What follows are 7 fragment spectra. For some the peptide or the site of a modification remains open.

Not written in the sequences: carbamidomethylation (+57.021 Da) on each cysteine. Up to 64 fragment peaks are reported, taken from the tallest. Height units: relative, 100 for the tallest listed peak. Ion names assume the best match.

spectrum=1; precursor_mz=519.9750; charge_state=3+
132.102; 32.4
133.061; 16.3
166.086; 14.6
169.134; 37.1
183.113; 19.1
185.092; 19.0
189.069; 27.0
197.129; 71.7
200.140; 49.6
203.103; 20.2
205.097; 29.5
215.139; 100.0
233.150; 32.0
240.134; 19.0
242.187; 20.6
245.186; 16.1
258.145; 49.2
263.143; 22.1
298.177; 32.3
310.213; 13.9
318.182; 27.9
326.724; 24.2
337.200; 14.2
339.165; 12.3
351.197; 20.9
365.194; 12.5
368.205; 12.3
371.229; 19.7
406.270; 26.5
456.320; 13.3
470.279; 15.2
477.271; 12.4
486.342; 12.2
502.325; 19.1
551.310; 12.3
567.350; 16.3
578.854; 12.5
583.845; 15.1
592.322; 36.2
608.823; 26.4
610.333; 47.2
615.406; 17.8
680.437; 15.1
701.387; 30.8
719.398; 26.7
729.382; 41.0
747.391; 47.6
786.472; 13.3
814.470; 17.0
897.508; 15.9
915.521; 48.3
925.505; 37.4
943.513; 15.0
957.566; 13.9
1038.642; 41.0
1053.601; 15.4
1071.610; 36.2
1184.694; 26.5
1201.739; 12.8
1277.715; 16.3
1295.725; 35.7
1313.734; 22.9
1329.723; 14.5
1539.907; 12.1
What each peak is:
132.102  y1+ +L
245.186  y2+ +L
502.325  y4+ +KE
615.406  y5+ +I
406.270  y7++ +PV
1201.739  y10+ +PRH
610.333  b5+
747.391  b6+ +H
943.513  b8+ +PV
1184.694  b10+ +IK
1313.734  b11+ +E
339.165  b3-H2O+
592.322  b5-H2O+
729.382  b6-H2O+
365.194  b6-H2O++
925.505  b8-H2O+
583.845  b10-H2O++
1295.725  b11-H2O+
215.139  a2+
719.398  a6+
915.521  a8+
310.213  internal PVI
368.205  internal NPR
371.229  internal IKE
567.350  internal PVIKE
680.437  internal PVIKEL
Best candidate: EINPRHPVIKELL
Certainty: near certain, 98%

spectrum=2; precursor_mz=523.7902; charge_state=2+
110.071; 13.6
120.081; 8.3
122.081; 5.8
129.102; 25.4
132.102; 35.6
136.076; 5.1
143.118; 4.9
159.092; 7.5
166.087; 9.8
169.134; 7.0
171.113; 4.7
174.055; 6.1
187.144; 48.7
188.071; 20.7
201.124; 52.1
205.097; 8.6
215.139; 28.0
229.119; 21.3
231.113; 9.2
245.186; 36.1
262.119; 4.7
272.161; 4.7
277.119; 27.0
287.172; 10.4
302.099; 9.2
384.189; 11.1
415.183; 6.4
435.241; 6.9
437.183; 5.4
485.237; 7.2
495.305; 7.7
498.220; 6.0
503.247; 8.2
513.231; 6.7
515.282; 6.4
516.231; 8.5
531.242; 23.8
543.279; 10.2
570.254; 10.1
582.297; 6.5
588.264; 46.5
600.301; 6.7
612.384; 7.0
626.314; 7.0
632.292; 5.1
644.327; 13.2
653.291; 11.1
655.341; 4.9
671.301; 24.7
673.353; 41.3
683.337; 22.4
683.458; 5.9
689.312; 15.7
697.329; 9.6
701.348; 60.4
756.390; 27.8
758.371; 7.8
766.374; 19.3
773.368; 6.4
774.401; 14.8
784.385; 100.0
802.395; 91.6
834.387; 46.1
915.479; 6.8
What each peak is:
132.102  y1+ +L
245.186  y2+ +I
287.172  b3+ +TGK
531.242  b5+ +DE
588.264  b6+ +G
701.348  b7+ +I
802.395  b8+ +T
915.479  b9+ +I
384.189  b4-H2O+
513.231  b5-H2O+
570.254  b6-H2O+
683.337  b7-H2O+
784.385  b8-H2O+
503.247  a5+
673.353  a7+
774.401  a8+
515.282  precursor-NH3++
143.118  internal GI-CO
171.113  internal GI
187.144  internal IT-CO
215.139  internal IT
272.161  internal GIT
302.099  internal DEG
415.183  internal DEGI
Best candidate: TGKDEGITIL
Certainty: near certain, 98%

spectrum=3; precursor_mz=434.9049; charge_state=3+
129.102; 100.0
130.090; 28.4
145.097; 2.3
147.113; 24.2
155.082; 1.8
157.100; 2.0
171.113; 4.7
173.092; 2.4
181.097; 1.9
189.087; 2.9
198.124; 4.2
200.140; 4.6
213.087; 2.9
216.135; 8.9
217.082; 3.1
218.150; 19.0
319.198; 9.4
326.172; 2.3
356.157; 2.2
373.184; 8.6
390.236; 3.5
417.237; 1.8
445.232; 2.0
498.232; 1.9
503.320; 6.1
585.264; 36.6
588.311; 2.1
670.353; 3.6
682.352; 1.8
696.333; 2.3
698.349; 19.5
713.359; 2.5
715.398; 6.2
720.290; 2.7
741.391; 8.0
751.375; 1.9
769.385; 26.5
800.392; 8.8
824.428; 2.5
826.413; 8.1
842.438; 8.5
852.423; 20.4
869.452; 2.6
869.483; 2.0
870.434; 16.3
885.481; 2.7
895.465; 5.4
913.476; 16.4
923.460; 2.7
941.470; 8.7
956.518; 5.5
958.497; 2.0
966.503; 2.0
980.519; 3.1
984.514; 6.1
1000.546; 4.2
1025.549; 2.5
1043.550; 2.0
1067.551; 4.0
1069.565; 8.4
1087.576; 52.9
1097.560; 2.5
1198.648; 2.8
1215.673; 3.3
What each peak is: no ion series assigned
Best candidate: unidentified

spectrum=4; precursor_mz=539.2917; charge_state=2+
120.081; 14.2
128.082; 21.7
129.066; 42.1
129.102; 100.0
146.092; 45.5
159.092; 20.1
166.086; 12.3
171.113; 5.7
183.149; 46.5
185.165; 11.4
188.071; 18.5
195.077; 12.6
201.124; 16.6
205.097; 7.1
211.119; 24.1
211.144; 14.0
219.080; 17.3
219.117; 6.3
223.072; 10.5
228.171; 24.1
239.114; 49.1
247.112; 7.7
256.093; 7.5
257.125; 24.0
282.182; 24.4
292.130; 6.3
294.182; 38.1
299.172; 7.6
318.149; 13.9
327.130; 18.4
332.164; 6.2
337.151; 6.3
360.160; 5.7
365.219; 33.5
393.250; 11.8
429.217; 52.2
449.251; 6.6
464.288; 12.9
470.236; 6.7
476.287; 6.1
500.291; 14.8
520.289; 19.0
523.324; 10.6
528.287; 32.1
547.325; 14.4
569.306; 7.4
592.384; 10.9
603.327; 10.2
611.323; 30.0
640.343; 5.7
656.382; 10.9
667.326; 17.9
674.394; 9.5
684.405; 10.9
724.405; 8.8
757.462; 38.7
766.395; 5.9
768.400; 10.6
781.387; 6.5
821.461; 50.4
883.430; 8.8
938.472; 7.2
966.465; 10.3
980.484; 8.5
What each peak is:
166.086  y1+ +F
294.182  y2+ +K
393.250  y3+ +V
611.323  y5+ +AM(+15.99)
724.405  y6+ +I
821.461  y7+ +P
257.125  b2+ +QQ
476.287  y4-CH4SO+
547.325  y5-CH4SO+
757.462  y7-CH4SO+
239.114  b2-H2O+
337.151  b3-NH3+
449.251  b4-H2O+
520.289  b5-H2O+
667.326  b6-H2O+
766.395  b7-H2O+
282.182  internal PIA
318.149  internal AM(+15.99)V
332.164  internal IAM(+15.99)
429.217  internal PIAM(+15.99)
528.287  internal PIAM(+15.99)V
656.382  internal PIAM(+15.99)VK
120.081  F immonium
Best candidate: QQPIAM(+15.99)VKF
Certainty: near certain, 98%

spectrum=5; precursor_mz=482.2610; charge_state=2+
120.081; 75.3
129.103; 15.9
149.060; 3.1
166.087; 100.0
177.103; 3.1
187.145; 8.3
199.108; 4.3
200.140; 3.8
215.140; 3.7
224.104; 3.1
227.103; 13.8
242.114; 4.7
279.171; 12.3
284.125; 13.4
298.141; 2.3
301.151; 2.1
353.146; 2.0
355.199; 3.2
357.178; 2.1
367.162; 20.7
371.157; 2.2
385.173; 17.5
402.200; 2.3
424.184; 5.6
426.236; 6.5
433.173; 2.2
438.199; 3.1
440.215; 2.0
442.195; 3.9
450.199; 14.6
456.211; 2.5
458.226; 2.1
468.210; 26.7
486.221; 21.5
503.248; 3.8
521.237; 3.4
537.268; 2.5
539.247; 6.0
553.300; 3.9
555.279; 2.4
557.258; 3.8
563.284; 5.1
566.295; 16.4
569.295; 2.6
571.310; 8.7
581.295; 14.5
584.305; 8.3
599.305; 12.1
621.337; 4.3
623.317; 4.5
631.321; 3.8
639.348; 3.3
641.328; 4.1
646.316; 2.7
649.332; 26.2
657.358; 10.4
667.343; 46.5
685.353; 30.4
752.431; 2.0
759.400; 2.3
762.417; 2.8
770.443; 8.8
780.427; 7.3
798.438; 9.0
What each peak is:
166.087  y1+ +F
279.171  y2+ +L
200.140  b2+ +KA
426.236  b4+ +PE
584.305  b6+ +GT
685.353  b7+ +T
798.438  b8+ +L
566.295  b6-H2O+
780.427  b8-H2O+
657.358  a7+
770.443  a8+
187.145  internal TL-CO
199.108  internal PE-CO
215.140  internal TL
227.103  internal PE
284.125  internal PEG
298.141  internal APE
385.173  internal PEGT
486.221  internal PEGTT
599.305  internal PEGTTL
120.081  F immonium
Best candidate: KAPEGTTLF
Certainty: near certain, 98%

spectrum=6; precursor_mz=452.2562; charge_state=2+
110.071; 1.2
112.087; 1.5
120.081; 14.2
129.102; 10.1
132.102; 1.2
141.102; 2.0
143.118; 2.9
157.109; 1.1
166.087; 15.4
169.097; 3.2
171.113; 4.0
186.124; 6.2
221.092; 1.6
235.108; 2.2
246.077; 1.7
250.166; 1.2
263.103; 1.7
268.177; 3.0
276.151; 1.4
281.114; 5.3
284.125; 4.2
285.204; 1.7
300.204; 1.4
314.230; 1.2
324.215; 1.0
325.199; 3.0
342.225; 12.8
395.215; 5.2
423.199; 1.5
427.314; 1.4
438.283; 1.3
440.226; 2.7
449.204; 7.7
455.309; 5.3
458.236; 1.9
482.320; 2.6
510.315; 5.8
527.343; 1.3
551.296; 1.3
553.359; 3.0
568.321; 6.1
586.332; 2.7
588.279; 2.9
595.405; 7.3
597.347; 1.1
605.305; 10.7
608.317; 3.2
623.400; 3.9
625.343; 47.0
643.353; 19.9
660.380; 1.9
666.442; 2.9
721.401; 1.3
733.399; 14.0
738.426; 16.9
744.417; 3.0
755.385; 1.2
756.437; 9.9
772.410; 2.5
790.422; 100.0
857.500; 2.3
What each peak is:
166.087  y1+ +F
281.114  y2+ +D
449.204  y4+ +PA
605.305  y5+ +R
733.399  y6+ +K
790.422  y7+ +G
171.113  b2+ +IG
455.309  b4+ +KR
623.400  b6+ +PA
738.426  b7+ +D
263.103  y2-H2O+
588.279  y5-NH3+
772.410  y7-H2O+
438.283  b4-NH3+
721.401  b7-NH3+
143.118  a2+
427.314  a4+
595.405  a6+
141.102  internal PA-CO
169.097  internal PA
186.124  internal GK
284.125  internal PAD
285.204  internal KR
325.199  internal RPA
342.225  internal GKR
440.226  internal RPAD
112.087  R-NH3 immonium
120.081  F immonium
Best candidate: IGKRPADF
Certainty: very likely, 95%

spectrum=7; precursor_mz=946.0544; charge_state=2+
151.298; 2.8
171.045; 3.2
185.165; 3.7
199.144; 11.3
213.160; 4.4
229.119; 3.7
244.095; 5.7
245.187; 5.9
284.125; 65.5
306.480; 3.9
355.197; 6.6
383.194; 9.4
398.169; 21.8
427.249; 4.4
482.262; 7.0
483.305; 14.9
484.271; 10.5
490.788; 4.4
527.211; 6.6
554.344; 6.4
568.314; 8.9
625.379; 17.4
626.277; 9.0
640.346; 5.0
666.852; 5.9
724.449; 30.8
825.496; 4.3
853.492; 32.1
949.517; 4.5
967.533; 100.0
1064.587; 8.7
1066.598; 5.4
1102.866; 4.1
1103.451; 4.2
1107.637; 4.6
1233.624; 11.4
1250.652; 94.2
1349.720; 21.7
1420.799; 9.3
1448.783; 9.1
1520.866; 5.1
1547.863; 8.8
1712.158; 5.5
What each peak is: no ion series assigned
Best candidate: no reliable match

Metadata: Origin (species): Caenorhabditis elegans. Proteins were subjected to digestion with chymotrypsin.